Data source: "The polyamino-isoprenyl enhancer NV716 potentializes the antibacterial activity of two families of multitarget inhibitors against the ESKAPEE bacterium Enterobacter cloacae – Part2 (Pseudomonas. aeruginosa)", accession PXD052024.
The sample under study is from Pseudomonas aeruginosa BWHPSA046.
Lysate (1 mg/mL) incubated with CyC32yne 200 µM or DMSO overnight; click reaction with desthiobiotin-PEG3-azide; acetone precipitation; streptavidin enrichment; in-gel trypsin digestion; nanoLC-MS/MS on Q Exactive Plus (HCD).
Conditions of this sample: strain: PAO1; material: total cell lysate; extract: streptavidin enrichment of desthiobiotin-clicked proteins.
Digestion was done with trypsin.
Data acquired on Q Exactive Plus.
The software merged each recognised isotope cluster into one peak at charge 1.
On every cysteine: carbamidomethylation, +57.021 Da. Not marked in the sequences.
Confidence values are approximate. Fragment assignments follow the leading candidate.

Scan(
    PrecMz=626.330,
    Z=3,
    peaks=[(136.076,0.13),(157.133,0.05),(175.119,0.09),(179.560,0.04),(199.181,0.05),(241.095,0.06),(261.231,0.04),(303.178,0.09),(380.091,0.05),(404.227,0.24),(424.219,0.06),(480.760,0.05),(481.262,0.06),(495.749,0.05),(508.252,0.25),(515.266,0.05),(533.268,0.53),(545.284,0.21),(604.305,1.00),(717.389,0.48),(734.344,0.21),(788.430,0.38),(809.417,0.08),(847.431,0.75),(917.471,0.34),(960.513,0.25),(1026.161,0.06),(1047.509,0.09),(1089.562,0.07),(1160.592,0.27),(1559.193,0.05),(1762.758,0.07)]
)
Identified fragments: y1 = 175.119, y3 = 303.178, y4 = 404.227, b8²⁺ = 424.219, b9²⁺ = 480.760, b9²⁺ iso1 = 481.262, b5 = 508.252, y5-H2O = 515.266, y5 = 533.268, b10²⁺ = 545.284, y6 = 604.305, y7 = 717.389, b7 = 734.344, y8 = 788.430, b8 = 847.431, y9 = 917.471, b9 = 960.513, b10 = 1089.562, b11 = 1160.592
Call: VAEHAPELIEALAETGAR - secure
Molecular formula: C81H133N23O28
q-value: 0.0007